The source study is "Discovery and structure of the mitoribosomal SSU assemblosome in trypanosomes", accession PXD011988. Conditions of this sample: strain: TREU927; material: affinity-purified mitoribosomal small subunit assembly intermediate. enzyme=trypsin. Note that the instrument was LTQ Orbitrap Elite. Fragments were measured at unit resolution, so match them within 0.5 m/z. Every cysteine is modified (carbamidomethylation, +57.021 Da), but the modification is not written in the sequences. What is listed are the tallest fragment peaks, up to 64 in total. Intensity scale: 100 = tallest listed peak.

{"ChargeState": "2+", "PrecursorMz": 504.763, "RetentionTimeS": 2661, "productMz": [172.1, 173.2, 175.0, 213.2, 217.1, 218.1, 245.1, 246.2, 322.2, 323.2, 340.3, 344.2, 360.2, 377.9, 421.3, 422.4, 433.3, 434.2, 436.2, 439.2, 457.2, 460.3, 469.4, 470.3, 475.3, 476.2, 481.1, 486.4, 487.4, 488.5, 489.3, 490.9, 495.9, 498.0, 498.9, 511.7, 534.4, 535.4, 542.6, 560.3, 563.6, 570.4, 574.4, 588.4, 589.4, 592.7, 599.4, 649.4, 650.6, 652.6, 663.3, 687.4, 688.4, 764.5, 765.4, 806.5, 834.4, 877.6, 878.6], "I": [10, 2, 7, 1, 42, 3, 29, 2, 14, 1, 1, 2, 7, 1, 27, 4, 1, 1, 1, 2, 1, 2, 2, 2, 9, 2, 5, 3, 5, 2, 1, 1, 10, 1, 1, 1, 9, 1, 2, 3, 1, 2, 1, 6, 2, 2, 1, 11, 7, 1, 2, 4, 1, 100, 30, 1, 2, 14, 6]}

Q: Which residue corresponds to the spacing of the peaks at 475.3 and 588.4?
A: With a residue mass of 113.1, leucine or isoleucine (L/I) matches the gap of 113.1.

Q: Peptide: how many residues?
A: Length: 8 residues.

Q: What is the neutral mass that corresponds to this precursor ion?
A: Neutral mass = 2 × (m/z − 1.00728) = 1007.511 Da.

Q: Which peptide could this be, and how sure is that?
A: MLDDIVFR (99%)

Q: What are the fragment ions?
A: 175.0 (y1) | 217.1 (a2) | 245.1 (b2) | 322.2 (y2) | 360.2 (b3) | 421.3 (y3) | 422.4 (y3 isotope) | 475.3 (b4) | 476.2 (b4 isotope) | 495.9 (parent-H2O++) | 534.4 (y4) | 535.4 (y4 isotope) | 560.3 (a5) | 588.4 (b5) | 589.4 (b5 isotope) | 649.4 (y5) | 687.4 (b6) | 688.4 (b6 isotope) | 764.5 (y6) | 765.4 (y6 isotope) | 877.6 (y7) | 878.6 (y7 isotope)

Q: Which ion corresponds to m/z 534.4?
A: Identity of m/z 534.4: y4 - the last 4 residues (IVFR), charge 1+.